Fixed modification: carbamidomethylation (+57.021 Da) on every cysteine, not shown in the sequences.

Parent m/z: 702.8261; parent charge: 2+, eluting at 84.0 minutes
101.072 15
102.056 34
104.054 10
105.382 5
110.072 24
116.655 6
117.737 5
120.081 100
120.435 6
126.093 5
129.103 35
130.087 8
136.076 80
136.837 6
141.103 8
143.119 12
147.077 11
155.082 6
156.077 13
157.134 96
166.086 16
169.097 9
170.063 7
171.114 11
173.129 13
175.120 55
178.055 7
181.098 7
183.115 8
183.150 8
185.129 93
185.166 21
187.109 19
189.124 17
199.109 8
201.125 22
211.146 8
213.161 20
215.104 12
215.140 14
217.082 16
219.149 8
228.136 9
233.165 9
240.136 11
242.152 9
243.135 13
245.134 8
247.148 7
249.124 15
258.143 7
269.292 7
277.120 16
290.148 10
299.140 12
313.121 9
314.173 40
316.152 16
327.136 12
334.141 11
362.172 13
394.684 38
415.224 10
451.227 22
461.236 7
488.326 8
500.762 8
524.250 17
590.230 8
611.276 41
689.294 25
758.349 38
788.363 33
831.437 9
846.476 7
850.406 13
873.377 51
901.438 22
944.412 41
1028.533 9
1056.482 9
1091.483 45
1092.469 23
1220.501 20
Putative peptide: ALEFADFSSFDR, firm
Formula: C64H89N15O21
Bonds covered: 9 of 11
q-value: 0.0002
Observed mass: 1403.638 Da
Residues the ladder does not order: A1-L2, S9-F10
What each peak is: 120.081 (imm. F), 157.134 (a2+), 185.129 (b2+), 175.120 (y1+), 873.377 (y7+), 1091.483 (y9+), 611.276 (y5+), 944.412 (y8+), 314.173 (b3+), 758.349 (y6+), 102.056 (imm. E), 524.250 (y4+), 277.120 (int EF), 249.124 (int EF-CO), 215.140 (int LE-CO), 243.135 (int LE), 334.141 (int FAD), 290.148 (y2+), 461.236 (b4+)

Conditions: Sample species: Marchantia polymorpha. The proteins were cleaved with trypsin. Fragmentation by HCD; spectra measured on Q Exactive.